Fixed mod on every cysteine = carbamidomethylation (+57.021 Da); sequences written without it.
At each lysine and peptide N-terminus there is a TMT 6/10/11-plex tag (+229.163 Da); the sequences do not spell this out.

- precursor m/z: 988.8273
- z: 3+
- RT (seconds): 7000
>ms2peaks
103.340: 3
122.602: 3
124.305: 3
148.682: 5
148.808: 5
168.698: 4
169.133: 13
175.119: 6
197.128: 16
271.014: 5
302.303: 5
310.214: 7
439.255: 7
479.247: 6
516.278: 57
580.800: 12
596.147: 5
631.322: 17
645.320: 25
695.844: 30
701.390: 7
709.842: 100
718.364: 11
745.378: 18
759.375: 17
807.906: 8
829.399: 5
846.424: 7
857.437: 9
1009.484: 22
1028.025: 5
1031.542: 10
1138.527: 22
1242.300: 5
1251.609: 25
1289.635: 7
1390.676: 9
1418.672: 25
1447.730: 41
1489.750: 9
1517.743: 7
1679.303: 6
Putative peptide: RQFGPTDEEEVPVLEYQTQQWR, 99%
Modified residues: only the fixed ones | Molecular formula: C129[13C]4H199N34[15N]O42 | Calculated mass: 2963.4616 Da | From protein: Acyl-coenzyme A oxidase (ACOX3, A0ABI7Z2U2) | Observed mass: 2963.460 Da
Explained peaks:
709.842	b10++
516.278	b7++
1447.730	y11
1251.609	y9
1418.672	b10
645.320	b9++
1138.527	y8
1009.484	y7
759.375	b11++
197.128	int. VP
169.133	int. VP-CO
580.800	b8++
718.364	y5
1031.542	b7
1390.676	a10
857.437	b13++
1489.750	a11
807.906	b12++
846.424	y6
1289.635	b9
1517.743	b11
439.255	int. PVLE
310.214	int. PVL
701.390	b4-NH3
175.119	y1
829.399	y6-NH3

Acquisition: Sampled organism(s): Felis catus. Recorded for this sample: material: kidney medulla. Proteins were proteolysed with trypsin. MS/MS acquired on Orbitrap Fusion Lumos.